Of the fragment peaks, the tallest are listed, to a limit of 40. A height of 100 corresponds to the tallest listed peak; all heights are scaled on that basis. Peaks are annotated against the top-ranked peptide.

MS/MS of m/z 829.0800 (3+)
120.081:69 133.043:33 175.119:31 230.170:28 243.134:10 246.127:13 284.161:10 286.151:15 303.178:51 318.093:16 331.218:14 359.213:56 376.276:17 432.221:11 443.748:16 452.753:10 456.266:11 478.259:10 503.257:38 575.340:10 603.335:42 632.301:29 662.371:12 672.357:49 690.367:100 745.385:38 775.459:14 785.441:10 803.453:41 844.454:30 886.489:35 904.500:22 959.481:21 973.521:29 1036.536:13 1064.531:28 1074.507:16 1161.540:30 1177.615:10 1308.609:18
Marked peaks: 175.119 (y1 +R) | 303.178 (y2 +Q) | 432.221 (y3 +E) | 503.257 (y4 +A) | 632.301 (y5 +E) | 745.385 (y6 +L) | 844.454 (y7 +V) | 959.481 (y8 +D) | 1074.507 (y9 +D) | 1161.540 (y10 +S) | 1308.609 (y11 +F) | 359.213 (b1 +(+229.16)-E) | 456.266 (b2 +P) | 603.335 (b3 +F) | 690.367 (b4 +S) | 803.453 (b5 +L) | 904.500 (b6 +T) | 1064.531 (b7 +C(+57.02)) | 1177.615 (b8 +L) | 286.151 (y2-NH3) | 672.357 (b4-H2O) | 785.441 (b5-H2O) | 886.489 (b6-H2O) | 331.218 (a1) | 575.340 (a3) | 662.371 (a4) | 775.459 (a5) | 1036.536 (a7) | 243.134 (LE internal) | 318.093 (SDD internal) | 120.081 (imm. F) | 133.043 (imm. C(cam)) | 230.170 (whole tag)
Rank 1: (+229.16)-EPFSLTC(+57.02)LFSDDVLEAEQR
Reliability: 99%
Formula: C106[13C]4H170N25[15N]O37S
Monoisotopic mass: 2484.2045 Da
Mass error: +5.5 ppm
Bond coverage: 18 of 18
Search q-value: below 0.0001
From protein: Myomesin-3 (Myom3, A2ABU4)
Protein positions: 286-304
Organism: Mus musculus
Observed mass: 2484.218 Da
Order taken from the database: none

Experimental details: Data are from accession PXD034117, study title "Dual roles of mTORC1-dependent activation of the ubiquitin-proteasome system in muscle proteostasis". Species sampled: Mus musculus. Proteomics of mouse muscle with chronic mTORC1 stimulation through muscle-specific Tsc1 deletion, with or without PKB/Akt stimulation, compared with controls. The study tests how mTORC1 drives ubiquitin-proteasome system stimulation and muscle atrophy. Sample details: material: skeletal muscle. Proteins were proteolysed with trypsin. MS used: Q Exactive HF.